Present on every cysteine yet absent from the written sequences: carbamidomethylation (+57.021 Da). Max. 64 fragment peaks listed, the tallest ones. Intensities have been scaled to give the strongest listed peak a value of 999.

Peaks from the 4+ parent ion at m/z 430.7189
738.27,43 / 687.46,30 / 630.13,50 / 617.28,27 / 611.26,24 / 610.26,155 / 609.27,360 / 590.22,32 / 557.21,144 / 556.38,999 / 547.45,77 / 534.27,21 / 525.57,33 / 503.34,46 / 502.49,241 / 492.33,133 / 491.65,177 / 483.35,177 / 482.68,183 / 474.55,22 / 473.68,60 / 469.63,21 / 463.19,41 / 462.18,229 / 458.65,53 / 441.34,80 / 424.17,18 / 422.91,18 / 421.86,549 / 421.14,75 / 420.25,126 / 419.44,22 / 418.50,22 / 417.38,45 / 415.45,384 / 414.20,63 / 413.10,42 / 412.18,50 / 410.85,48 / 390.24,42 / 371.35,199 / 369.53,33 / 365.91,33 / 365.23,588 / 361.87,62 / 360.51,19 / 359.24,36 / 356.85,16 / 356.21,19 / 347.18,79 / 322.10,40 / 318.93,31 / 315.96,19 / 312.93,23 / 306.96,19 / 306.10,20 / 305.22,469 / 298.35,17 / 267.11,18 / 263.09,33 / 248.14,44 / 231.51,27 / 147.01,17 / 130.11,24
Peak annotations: y2 (248.14), y3 (347.18), y4 (462.18), y5 (609.27), y5²⁺ (305.22), y6 (738.27), b9²⁺ (441.34), b11²⁺ (556.38), b11³⁺ (371.35), b13²⁺ (687.46), b10-H2O²⁺ (482.68), y7²⁺ or b12³⁺ (420.25), b10²⁺ or b14³⁺ (491.65), y4 M+1 (463.19), y5 M+1 (610.26)
Best match: KGDASHLATTEFDVTK
ID confidence: confident, 99%
Calculated mass: 1718.8475 Da
Precursor error: -0.6 ppm
Share of listed intensity explained: 47%
Bonds covered: 6 of 15
Precursor neutral mass: 1718.846 Da

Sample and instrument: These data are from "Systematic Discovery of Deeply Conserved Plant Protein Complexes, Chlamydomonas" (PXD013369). The sample under study is from Chlamydomonas reinhardtii. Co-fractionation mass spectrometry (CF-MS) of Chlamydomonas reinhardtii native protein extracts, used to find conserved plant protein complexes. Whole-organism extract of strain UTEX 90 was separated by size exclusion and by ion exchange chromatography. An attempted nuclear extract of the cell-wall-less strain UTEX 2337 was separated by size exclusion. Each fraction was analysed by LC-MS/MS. Conditions of this sample: run type: fraction series; strain: UTEX 2337 (cell wall-less); material: whole cells; extract: nuclear extract (CelLytic PN kit); method: size exclusion fractionation (BioSep-SEC-s4000), Orbitrap Fusion; fraction: 14. The peptides result from digestion with trypsin. MS2 resolution: low (0.5 m/z tolerance).